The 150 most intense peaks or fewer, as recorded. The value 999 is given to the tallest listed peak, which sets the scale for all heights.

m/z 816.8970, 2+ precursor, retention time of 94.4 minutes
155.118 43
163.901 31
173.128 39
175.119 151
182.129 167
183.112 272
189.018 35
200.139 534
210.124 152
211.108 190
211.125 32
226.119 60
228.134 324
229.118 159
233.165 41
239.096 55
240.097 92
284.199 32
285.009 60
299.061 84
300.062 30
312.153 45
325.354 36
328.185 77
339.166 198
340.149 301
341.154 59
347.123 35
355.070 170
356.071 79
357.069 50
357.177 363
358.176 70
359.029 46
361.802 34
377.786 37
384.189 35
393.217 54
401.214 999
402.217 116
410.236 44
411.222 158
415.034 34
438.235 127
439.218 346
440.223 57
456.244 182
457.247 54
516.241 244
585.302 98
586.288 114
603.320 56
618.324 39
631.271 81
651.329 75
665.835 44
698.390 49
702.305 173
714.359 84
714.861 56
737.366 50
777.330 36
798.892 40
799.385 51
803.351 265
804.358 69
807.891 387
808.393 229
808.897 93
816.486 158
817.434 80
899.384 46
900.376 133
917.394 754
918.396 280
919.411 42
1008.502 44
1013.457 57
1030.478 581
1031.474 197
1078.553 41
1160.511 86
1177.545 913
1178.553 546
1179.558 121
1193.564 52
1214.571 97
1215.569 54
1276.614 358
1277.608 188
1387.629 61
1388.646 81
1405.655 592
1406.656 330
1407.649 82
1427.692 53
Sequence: QVEVFINTADDPER (0.99)
Mods: none | Theoretical neutral mass: 1631.7791 Da | Precursor mass error: +0.2 ppm | Explained intensity: 79% | Backbone bonds with an ion: 11 of 13 | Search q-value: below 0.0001 | Protein's organism: Aquifex aeolicus
Annotated peaks: 175.119 is y1, 200.139 is a2, 210.124 is b2-H2O, 211.108 is b2-NH3, 211.125 is b2-H2O isotope, 228.134 is b2, 229.118 is int(VE), 328.185 is int(VEV), 339.166 is b3-H2O, 340.149 is b3-NH3, 341.154 is b3-NH3 isotope, 357.177 is b3, 384.189 is y3-NH3, 401.214 is y3, 402.217 is y3 isotope, 438.235 is b4-H2O, 439.218 is b4-NH3, 440.223 is b4-NH3 isotope, 456.244 is b4, 457.247 is b4 isotope, 516.241 is y4, 585.302 is b5-H2O, 586.288 is b5-NH3, 631.271 is y5, 698.390 is b6-H2O, 702.305 is y6, 803.351 is y7, 804.358 is y7 isotope, 807.891 is precursor-H2O²⁺, 808.393 is precursor-H2O²⁺ isotope, 808.897 is precursor-H2O²⁺ 2nd isotope, 899.384 is y8-H2O, 900.376 is y8-NH3, 917.394 is y8, 918.396 is y8 isotope, 1013.457 is y9-NH3, 1030.478 is y9, 1031.474 is y9 isotope, 1160.511 is y10-NH3, 1177.545 is y10, 1178.553 is y10 isotope, 1179.558 is y10 2nd isotope, 1214.571 is b11-H2O, 1215.569 is b11-H2O isotope, 1276.614 is y11, 1277.608 is y11 isotope, 1405.655 is y12, 1406.656 is y12 isotope, 1407.649 is y12 2nd isotope

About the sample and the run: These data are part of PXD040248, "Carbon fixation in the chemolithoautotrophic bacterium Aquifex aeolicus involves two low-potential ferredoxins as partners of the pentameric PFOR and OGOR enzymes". Sample: Aquifex aeolicus. The proteins had been digested by trypsin. The mass spectrometer used was Q Exactive, with HCD as the fragmentation method.